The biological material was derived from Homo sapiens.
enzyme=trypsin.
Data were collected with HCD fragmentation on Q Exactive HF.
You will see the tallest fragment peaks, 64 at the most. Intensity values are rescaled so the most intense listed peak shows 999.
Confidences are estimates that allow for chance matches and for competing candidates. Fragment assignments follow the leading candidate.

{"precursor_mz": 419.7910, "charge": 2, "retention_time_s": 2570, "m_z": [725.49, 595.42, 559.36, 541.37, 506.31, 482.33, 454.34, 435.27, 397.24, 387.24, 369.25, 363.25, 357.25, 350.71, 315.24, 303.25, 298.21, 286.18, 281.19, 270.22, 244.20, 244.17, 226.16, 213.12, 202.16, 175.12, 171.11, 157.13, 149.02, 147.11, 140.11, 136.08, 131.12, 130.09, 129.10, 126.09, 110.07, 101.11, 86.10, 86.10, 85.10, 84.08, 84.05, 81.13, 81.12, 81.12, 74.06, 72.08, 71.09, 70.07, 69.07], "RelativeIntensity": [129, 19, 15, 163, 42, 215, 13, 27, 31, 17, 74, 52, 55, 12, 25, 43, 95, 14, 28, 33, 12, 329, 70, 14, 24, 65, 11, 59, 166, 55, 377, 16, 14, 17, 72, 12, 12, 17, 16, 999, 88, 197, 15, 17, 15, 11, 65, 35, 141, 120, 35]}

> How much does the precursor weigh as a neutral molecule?
(m/z − 1.00728) × 2 = 837.567 Da.

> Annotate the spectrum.
y1 +K = 147.11, y2 +P = 244.17, y3 +I = 357.25, y5 +AL = 541.37, y6 +K(+56.03) = 725.49, y6 2+ = 363.25, b2 +IK(+56.03) = 298.21, b3 +A = 369.25, b4 +L = 482.33, b5 +I = 595.42, y1-H2O = 129.10, y1-NH3 = 130.09, y2-H2O = 226.16, b2-NH3 = 281.19, a2 = 270.22, a4 = 454.34, immonium P = 70.07, immonium K-NH3 = 84.08, immonium L/I = 86.10, immonium K = 101.11

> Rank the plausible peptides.
IK(+56.03)ALIPK, 90%